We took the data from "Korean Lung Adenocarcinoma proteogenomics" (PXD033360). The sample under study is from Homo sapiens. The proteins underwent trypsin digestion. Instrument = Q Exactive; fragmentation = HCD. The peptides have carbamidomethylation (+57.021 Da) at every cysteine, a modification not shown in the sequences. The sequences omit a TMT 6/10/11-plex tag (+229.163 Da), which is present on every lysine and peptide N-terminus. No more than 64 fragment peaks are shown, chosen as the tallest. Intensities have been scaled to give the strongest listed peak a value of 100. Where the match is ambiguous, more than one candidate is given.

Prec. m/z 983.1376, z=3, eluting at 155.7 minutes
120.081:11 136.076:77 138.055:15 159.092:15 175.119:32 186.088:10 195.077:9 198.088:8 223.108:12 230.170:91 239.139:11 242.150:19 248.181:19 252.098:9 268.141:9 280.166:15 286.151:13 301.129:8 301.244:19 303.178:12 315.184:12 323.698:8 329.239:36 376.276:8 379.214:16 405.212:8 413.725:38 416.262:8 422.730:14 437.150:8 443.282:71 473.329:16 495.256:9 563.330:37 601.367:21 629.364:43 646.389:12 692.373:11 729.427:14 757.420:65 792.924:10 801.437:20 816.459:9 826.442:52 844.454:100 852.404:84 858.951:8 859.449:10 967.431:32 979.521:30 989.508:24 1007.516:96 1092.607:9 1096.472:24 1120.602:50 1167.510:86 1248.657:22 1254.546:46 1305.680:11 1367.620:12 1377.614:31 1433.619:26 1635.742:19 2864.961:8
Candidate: VNWQSYLQGQM(+15.99)ISAEDCEFIQR (0.99)
Elemental formula: C125[13C]4H196N33[15N]O41S2 | Error: +2.3 ppm | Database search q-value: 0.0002
Fragment assignments:
120.081 11 immonium F
136.076 77 immonium Y
138.055 15 ?
159.092 15 immonium W
175.119 32 y(1)
186.088 10 int. QG
195.077 9 ?
198.088 8 ?
223.108 12 ?
230.170 91 intact tag
239.139 11 ?
242.150 19 int. LQ
248.181 19 ?
252.098 9 ?
268.141 9 ?
280.166 15 ?
286.151 13 y(2)-NH3
301.129 8 int. NW
301.244 19 a(1)
303.178 12 y(2)
315.184 12 ?
323.698 8 ?
329.239 36 b(1)
376.276 8 ?
379.214 16 ?
405.212 8 int. YLQ
413.725 38 ?
416.262 8 y(3)
422.730 14 ?
437.150 8 int. CEF
443.282 71 b(2)
473.329 16 ?
495.256 9 ?
563.330 37 y(4)
601.367 21 a(3)
629.364 43 b(3)
646.389 12 ?
692.373 11 y(5)
729.427 14 a(4)
757.420 65 b(4)
792.924 10 ?
801.437 20 ?
816.459 9 a(5)
826.442 52 b(5)-H2O
844.454 100 b(5)
852.404 84 y(6)
858.951 8 ?
859.449 10 ?
967.431 32 y(7)
979.521 30 a(6)
989.508 24 b(6)-H2O
1007.516 96 b(6)
1092.607 9 a(7)
1096.472 24 y(8)
1120.602 50 b(7)
1167.510 86 y(9)
1248.657 22 b(8)
1254.546 46 y(10)
1305.680 11 b(9)
1367.620 12 y(11)
1377.614 31 ?
1433.619 26 ?
1635.742 19 y(14)-CH4SO
2864.961 8 ?